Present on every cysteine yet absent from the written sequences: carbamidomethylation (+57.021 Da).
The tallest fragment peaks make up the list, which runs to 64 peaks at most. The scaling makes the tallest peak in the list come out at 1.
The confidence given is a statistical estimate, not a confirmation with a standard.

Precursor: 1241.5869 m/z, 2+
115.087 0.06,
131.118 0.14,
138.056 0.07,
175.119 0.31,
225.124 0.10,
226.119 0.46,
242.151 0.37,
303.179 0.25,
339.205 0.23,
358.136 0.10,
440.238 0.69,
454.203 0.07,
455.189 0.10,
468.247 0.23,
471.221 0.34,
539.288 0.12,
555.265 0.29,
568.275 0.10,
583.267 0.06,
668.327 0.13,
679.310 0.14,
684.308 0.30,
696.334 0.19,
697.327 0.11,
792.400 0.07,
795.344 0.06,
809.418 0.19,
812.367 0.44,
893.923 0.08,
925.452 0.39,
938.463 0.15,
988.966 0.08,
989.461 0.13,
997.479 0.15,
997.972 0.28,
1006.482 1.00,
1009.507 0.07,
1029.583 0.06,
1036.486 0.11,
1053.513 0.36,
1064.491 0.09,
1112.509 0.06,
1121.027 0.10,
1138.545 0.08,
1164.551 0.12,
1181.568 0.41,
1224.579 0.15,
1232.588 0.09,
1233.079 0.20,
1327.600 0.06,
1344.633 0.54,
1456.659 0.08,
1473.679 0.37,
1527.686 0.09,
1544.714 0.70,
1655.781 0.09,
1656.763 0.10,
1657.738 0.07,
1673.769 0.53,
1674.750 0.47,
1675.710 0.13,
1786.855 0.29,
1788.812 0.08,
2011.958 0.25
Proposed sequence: LQNDPQLEAEYQQLQEDHQR
Confidence: 0.99
Elemental formula: C104H160N32O39
Monoisotopic mass: 2481.1520 Da
Error: +2.9 ppm
Intensity explained: 84%
Protein match: Periplakin (PPL, O60437)
Taxon: Homo sapiens
Observed mass: 2481.159 Da
Residues the ladder does not order: L1-Q2, N3-D4
What each peak is: 175.119 y1, 225.124 b2-NH3, 226.119 internal-PQ, 242.151 b2, 303.179 y2, 339.205 internal-PQL, 358.136 internal-QND, 440.238 y3, 455.189 internal-QNDP, 468.247 internal-PQLE, 471.221 b4, 539.288 internal-PQLEA, 555.265 y4, 568.275 b5, 668.327 internal-PQLEAE, 679.310 b6-NH3, 684.308 y5, 696.334 b6, 795.344 y6-NH3, 809.418 b7, 812.367 y6, 893.923 y14++, 925.452 y7, 938.463 b8, 997.479 y16-H2O++, 997.972 y16-NH3++, 1006.482 y16++, 1009.507 b9, 1036.486 y8-NH3, 1053.513 y8, 1112.509 y18-NH3++, 1138.545 b10, 1164.551 y9-NH3, 1181.568 y9, 1232.588 prec-H2O++, 1233.079 prec-NH3++, 1327.600 y10-NH3, 1344.633 y10, 1456.659 y11-NH3, 1473.679 y11, 1527.686 y12-NH3, 1544.714 y12, 1673.769 y13, 1786.855 y14, 2011.958 y16

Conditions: The analysed material came from Homo sapiens. Conditions of this sample: material: integrin adhesion complexes from keratinocytes; time: 72 h culture; extract: DTBP-crosslinked integrin adhesion complex isolation, in-gel trypsin digestion. The enzyme used for digestion was trypsin. MS instrument: Q Exactive HF.